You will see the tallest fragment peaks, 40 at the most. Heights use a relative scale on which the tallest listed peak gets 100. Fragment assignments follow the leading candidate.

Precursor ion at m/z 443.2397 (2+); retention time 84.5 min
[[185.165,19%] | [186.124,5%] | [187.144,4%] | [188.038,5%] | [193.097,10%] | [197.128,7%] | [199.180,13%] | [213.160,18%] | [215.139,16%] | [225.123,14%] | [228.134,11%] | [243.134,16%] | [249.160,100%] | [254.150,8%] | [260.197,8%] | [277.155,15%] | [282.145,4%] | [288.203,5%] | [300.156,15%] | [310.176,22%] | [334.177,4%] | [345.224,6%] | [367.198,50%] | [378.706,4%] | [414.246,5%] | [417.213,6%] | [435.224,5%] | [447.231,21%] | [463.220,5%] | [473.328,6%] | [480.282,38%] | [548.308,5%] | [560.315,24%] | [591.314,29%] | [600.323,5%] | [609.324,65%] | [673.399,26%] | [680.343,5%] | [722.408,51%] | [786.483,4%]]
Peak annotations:
310.18  y(2)
367.20  y(3)
480.28  y(4)
609.32  y(5)
722.41  y(6)
277.16  b(2)
591.31  y(5)-H2O
249.16  a(2)
215.14  LE-CO internal
225.12  LE-H2O internal
243.13  LE internal
282.15  ELG-H2O internal
300.16  ELG internal
334.18  LGY internal
463.22  ELGY internal
Possible peptides:
1) YLELGYK, probability 99%
Molecular formula: C43H64N8O12; Matched intensity: 65%; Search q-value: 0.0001; Protein match: 6-phosphogluconolactonase (pgl, Q8KBB8); Location: 63-69; Species: Chlorobaculum tepidum; Neutral mass: 884.465 Da; Order not fixed by the main ion series: Y6-K7

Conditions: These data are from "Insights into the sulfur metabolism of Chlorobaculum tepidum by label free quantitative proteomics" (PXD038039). Sample: Chlorobaculum tepidum TLS. The sample: material: whole cell lysate; time: 20 hours post incubation. Digestion was done with trypsin. Fragmentation: HCD.